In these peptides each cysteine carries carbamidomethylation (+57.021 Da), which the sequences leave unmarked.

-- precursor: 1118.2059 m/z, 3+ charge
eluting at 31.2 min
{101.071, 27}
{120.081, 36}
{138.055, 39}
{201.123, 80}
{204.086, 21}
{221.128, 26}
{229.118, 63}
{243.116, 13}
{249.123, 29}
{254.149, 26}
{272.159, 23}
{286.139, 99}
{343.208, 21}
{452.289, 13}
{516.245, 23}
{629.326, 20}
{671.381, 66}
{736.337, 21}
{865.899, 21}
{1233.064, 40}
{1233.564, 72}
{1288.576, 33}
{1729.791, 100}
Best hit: DLGLTFLQGPQTQSHPGLGSEGCWDQLSAPR
Assignment confidence: 0.60
Runners-up: none found
Measured neutral mass: 3351.596 Da
Assignments:
101.071: imm. Q
120.081: imm. F
201.123: a_2
221.128: internal TF-CO
229.118: b_2
249.123: internal TF
254.149: internal GLT-H2O
272.159: internal GLT
286.139: b_3
343.208: y_3
629.326: b_6-H2O
671.381: y_6
1233.064: y_23++
1233.564: y_23++ isotope
1288.576: y_24-NH3++
1729.791: y_16

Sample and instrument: Sample species: Equus caballus. Experimental condition: material: synovial fluid; extract: ProteoMiner depleted. Digestion protease: trypsin. The instrument in this experiment was Q Exactive.